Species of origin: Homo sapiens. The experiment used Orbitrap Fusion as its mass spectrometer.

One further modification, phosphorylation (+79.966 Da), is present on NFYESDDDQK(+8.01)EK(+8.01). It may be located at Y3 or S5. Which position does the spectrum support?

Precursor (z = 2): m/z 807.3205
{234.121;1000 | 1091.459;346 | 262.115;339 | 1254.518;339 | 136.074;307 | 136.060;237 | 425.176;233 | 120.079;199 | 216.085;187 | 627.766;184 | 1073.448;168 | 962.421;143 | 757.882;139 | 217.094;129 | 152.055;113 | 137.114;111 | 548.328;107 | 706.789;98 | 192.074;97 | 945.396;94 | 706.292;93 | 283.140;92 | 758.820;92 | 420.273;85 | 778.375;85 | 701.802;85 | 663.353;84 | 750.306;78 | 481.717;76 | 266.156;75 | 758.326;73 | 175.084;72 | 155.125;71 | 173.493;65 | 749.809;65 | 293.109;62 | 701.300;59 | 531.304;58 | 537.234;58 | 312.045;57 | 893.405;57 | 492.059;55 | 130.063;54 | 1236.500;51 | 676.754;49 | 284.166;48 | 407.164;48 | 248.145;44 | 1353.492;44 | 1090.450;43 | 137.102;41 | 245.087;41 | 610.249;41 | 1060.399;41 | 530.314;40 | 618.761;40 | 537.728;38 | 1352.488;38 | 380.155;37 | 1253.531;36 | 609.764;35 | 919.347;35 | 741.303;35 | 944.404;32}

When tested against b_3 at 425.176 and y_8 at 1060.399, the placement at S5 holds and the placement at Y3 does not. Modified at S5: NFYES(+79.97)DDDQK(+8.01)EK(+8.01).

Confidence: 0.99
Peak identities: imm(F) 120.079, imm(Y) 136.074, y_1-H2O 137.114, y_1 155.125, a_2 234.121, b_2-NH3 245.087, b_2 262.115, y_2-H2O 266.156, y_2 284.166, YE internal 293.109, b_3-H2O 407.164, y_3 420.273, b_3 425.176, y_8-H3PO4++ 481.717, y_4-H2O 530.314, y_4-NH3 531.304, y_4 548.328, y_10-H3PO4++ 627.766, y_5 663.353, y_10++ 676.754, y_11-H3PO4++ 701.300, y_11-H3PO4++ M+1 701.802, p-H3PO4++ 758.326, p-H3PO4++ M+1 758.820, y_6 778.375, y_7 893.405, y_8-H3PO4 962.421, y_8 1060.399, y_9-H3PO4 1091.459, y_10-H3PO4 1254.518, y_10 1352.488, y_10 M+1 1353.492